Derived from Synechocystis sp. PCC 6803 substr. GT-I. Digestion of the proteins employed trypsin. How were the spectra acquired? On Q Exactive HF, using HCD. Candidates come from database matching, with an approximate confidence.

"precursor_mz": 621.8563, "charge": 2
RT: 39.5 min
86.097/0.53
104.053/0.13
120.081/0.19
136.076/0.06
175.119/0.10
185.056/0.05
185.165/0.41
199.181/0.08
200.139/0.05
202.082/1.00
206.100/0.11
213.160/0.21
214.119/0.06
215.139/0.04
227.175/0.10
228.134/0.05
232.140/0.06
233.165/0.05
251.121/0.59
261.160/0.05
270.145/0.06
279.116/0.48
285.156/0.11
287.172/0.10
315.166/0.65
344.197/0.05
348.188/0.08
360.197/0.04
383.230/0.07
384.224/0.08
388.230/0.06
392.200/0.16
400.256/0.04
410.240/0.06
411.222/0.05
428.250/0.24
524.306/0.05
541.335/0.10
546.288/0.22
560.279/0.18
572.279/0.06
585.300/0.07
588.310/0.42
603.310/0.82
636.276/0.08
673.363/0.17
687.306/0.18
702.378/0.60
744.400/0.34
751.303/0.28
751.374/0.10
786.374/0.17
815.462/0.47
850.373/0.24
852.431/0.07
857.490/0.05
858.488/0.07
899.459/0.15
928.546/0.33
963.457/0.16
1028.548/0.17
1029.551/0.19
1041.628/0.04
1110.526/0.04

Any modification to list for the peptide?
None.

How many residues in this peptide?
13 residues long.

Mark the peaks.
348.188: y_4, 546.288: y_6, 603.310: y_7, 702.378: y_8, 815.462: y_9, 928.546: y_10, 1041.628: y_11, 202.082: b_2, 315.166: b_3, 428.250: b_4, 541.335: b_5, 585.300: y_7-18, 185.056: b_2-17, 410.240: b_4-18, 411.222: b_4-17, 524.306: b_5-17, 287.172: a_3, 400.256: a_4, 185.165: int(LV-28), 199.181: int(IL-28), 200.139: int(NI-28), 213.160: int(LV), 227.175: int(IL), 228.134: int(NI), 86.097: imm(L/I)

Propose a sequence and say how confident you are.
SNILLVGPTGSGK
Reliability: 99%